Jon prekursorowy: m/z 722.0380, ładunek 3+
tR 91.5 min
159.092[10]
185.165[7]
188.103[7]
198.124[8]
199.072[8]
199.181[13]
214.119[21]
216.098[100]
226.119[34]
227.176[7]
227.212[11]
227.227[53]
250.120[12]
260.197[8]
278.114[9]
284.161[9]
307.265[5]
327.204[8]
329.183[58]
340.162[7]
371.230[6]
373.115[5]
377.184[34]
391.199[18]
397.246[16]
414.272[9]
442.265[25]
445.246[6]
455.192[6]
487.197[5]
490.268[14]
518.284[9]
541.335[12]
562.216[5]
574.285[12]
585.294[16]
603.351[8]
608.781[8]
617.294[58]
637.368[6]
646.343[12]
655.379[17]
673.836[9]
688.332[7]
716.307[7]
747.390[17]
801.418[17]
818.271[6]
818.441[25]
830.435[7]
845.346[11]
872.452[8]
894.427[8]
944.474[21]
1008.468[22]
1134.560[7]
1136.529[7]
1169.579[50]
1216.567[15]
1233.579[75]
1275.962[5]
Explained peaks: 260.197 [y2], 518.284 [y4], 646.343 [y5], 747.390 [y6], 894.427 [y7], 1008.468 [y8], 1136.529 [y9], 1233.579 [y10], 617.294 [y10^2], 673.836 [y11^2], 216.098 [b2], 329.183 [b3], 442.265 [b4], 541.335 [b5], 655.379 [b6], 818.441 [b7], 371.230 [y3-H2O], 944.474 [y8-CH4SO], 1169.579 [y10-CH4SO], 585.294 [y10-CH4SO^2], 608.781 [y10-NH3^2], 199.072 [b2-NH3], 637.368 [b6-H2O], 801.418 [b7-NH3], 188.103 [a2], 414.272 [a4], 198.124 [internal PQ-CO], 199.181 [internal LI-CO], 214.119 [internal VN], 226.119 [internal PQ], 227.176 [internal LI], 250.120 [internal NY-CO], 278.114 [internal NY], 327.204 [internal IVN], 340.162 [internal PQN], 377.184 [internal VNY], 391.199 [internal NYL], 487.197 [internal PQNM[Oxidation]], 490.268 [internal IVNY], 716.307 [internal PQNM[Oxidation]TQ]
Proposed peptides:
* TNLIVNYLPQNM[Oxidation]TQEELK: 99%
Chemical formula: C94H154N24O32S
Calculated mass: 2163.0882 Da
Mass error: +1.8 ppm
Bond coverage: 14 of 17
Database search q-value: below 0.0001
Protein: ELAV-like protein (elavl2, A0A2R8S0A2)

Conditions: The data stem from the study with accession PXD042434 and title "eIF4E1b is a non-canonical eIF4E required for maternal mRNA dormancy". The biological source of the sample is Danio rerio. Cleavage enzyme: trypsin. Precursor fragmentation: HCD.